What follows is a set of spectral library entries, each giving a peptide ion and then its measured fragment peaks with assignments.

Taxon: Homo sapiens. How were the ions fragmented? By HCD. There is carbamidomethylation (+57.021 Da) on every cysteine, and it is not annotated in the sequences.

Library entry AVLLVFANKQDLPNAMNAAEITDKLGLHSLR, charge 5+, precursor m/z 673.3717
<pre>
101.072;0.17 <immonium Q>
102.056;0.18 <immonium E>
104.054;0.21 <immonium M>
110.072;0.20 <immonium H>
120.081;0.64 <immonium F>
129.103;0.39
136.076;0.53
143.118;0.83 <a2>
159.092;0.84
171.113;0.75 <b2>
185.165;0.19
186.088;0.15
197.129;0.19
199.181;0.33
212.103;0.33
213.160;0.16
215.139;0.60
219.150;0.15
226.119;0.23
227.176;0.36
243.133;0.19
283.141;0.23 <int PNA>
284.197;0.68 <b3>
397.281;0.29 <b4>
513.523;0.16
513.774;0.20
514.026;0.21
545.270;0.16
555.254;0.14
570.335;0.16 <y10²⁺>
584.799;0.16
626.874;0.18 <y11²⁺>
656.295;0.27
666.334;0.54
670.364;0.17
679.022;0.19
682.399;0.28 <y6>
684.363;0.98 <y19³⁺>
691.397;0.27 <y12²⁺>
725.410;0.15
726.915;0.39 <y13²⁺>
732.390;0.17
747.865;1.00
762.435;0.26 <b14²⁺>
763.099;0.17
763.435;0.34
769.379;0.22
796.470;0.15
817.068;0.33
817.405;0.62
819.453;0.61 <y15²⁺>
828.421;0.18
840.905;0.92
845.486;0.33
884.972;0.32 <y16²⁺>
897.453;0.27
898.436;0.35
916.492;0.21
920.493;0.23 <b17²⁺>
956.837;0.27
977.507;0.27 <y18²⁺>
1026.040;0.33 <y19²⁺>
1029.574;0.19
1199.676;0.21 <b11>
</pre>
Estimated probability: 99%

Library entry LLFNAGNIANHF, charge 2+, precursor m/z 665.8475
<pre>
120.081;0.56 <immonium F>
123.081;0.06
129.102;0.03
134.481;0.03
135.216;0.05
136.075;0.09
141.103;0.04
167.726;0.05
169.086;0.05
173.128;0.11
175.119;0.05
186.087;0.05 <int NA>
188.860;0.06
199.180;1.00 <a2>
200.103;0.05
201.123;0.06
217.098;0.06
227.174;0.79 <b2>
227.194;0.06
228.133;0.05 <int NI>
233.165;0.06
262.118;0.13 <int FN>
270.145;0.10
303.145;0.33 <y2>
333.154;0.08 <int FNA>
356.630;0.06
359.027;0.07
417.188;0.35 <y3>
460.253;0.09
471.198;0.09 <y4-NH3>
488.222;0.49 <y4>
502.271;0.08
601.307;0.10 <y5>
632.847;0.09
682.368;0.08
715.360;0.12 <y6>
754.359;0.08
755.343;0.09 <y7-NH3>
772.374;0.58 <y7>
843.404;0.63 <y8>
922.415;0.08
939.440;0.09
940.417;0.23 <y9-NH3>
957.456;0.51 <y9>
958.446;0.24
970.555;0.09
1087.495;0.12 <y10-NH3>
1104.511;0.56 <y10>
1154.561;0.08
1165.626;0.29 <b11>
1167.607;0.09
1218.614;0.08
</pre>
Estimated probability: 99%